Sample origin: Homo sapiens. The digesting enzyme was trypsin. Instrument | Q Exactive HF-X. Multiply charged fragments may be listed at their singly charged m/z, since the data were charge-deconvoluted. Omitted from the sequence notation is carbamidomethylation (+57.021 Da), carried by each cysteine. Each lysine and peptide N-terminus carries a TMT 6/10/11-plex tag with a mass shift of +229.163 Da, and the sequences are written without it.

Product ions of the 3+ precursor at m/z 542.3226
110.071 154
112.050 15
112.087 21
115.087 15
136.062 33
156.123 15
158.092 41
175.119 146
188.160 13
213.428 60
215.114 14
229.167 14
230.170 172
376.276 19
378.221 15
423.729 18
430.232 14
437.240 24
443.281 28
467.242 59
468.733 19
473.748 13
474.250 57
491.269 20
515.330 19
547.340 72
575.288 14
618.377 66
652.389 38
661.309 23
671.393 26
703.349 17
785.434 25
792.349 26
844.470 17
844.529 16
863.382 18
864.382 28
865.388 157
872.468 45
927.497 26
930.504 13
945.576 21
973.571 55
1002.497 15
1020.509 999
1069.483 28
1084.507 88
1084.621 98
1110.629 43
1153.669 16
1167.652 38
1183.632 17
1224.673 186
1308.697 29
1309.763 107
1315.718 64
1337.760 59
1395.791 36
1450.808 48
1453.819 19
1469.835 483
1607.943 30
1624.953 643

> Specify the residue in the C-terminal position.
Residue: arginine (R).

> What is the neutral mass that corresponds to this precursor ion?
(m/z − 1.00728) × 3 = 1623.946 Da.

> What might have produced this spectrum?
GAKEEHGGLIR, probability 0.99

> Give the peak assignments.
y1 +R: 175.12
y5: 515.33
y6 +H: 652.39
b4: 844.53
b5 +E: 973.57
b6 +H: 1110.63
b7 +G: 1167.65
b8 +G: 1224.67
b9 +L: 1337.76
y1-NH3: 158.09
a5: 945.58
a9: 1309.76
precursor: 1624.95
immonium H: 110.07
immonium R-NH3: 112.09
cleaved tag: 230.17

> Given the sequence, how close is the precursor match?
The m/z should be 542.3227 in theory, so the error is -0.2 ppm.

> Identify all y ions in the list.
y1, y5 and y6.

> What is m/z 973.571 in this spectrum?
m/z 973.571: b5, the first 5 residues (GAKEE), charge 1+.